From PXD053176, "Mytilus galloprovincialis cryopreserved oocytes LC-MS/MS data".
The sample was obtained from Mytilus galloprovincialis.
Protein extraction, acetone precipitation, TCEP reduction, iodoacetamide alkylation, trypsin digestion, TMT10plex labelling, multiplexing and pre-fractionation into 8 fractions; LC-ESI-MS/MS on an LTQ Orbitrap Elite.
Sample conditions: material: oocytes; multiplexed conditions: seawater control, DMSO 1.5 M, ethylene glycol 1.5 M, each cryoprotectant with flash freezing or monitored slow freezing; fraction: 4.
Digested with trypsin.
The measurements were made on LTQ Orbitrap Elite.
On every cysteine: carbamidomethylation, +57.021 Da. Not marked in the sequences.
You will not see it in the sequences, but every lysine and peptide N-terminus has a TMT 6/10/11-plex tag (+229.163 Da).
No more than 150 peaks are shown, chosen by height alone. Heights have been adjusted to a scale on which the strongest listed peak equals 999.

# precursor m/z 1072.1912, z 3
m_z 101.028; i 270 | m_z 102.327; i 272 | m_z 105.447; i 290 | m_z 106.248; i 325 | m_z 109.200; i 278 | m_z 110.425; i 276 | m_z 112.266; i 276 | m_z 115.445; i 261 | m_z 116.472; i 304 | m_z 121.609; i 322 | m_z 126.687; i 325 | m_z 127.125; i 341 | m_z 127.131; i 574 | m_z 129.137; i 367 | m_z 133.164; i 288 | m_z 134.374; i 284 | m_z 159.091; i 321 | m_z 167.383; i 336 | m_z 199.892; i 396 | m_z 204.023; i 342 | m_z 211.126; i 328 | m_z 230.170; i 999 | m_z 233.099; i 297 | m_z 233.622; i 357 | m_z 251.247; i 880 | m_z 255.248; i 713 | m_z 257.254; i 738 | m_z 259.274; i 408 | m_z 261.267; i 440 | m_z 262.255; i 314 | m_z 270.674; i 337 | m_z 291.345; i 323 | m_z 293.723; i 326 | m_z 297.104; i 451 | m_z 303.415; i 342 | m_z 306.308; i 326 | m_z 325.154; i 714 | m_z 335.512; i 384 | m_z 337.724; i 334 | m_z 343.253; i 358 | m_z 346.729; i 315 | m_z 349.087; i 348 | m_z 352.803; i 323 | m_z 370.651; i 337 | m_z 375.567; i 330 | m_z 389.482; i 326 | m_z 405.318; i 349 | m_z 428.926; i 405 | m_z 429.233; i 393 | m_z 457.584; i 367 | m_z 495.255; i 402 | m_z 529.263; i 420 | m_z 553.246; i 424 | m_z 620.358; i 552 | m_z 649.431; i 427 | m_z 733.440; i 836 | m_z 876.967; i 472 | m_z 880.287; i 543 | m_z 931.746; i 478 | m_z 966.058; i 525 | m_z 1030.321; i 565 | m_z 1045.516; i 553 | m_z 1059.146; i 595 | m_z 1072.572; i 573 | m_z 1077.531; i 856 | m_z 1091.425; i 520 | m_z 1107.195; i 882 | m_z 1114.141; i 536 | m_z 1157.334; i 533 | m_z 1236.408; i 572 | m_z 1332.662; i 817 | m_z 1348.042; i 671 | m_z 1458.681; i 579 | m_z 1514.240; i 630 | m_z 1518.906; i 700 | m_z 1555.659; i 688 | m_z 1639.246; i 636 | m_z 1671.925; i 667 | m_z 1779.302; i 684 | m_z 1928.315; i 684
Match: IYNLNDDM[Oxidation]ACSVAGITSDANVLTNELR
Assignment confidence: toss-up
Fragment ions: 1332.662 [y12] | 343.253 [b1] | 620.358 [b3] | 733.440 [b4] | 1077.531 [b7] | 230.170 [whole tag] | 127.125 [reporter] | 127.131 [reporter] | 129.137 [reporter]